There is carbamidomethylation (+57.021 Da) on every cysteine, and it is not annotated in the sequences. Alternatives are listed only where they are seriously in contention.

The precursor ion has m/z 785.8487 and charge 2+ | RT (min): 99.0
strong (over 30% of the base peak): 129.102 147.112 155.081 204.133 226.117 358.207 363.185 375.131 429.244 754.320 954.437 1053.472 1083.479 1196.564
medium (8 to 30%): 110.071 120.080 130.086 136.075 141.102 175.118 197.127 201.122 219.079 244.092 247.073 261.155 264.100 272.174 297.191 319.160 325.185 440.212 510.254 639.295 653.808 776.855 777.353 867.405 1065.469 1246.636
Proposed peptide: MDQLESLDEFSEK (high, 99%)
Share of listed intensity explained: 53%; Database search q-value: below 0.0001; From protein: Family with sequence similarity 83 member G (FAM83G, A0A671V3V3); Taxon: Sparus aurata; Precursor neutral mass: 1569.683 Da
Assignments:
y1 147.112
y3 363.185
y4 510.254
y5 639.295
y6 754.320
y7 867.405
y8 954.437
y9 1083.479
y10 1196.564
b2 247.073
b3 375.131
y1-H2O 129.102
y1-NH3 130.086
y9-H2O 1065.469
y11-H2O^2 653.808
a2 219.079
int SL 201.122
int DQ 244.092
imm F 120.080

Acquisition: This one is from Sparus aurata. Recorded for this sample: material: skin mucus; treatment: hypoxia. The digest was prepared with trypsin. The peptides were measured on Q Exactive.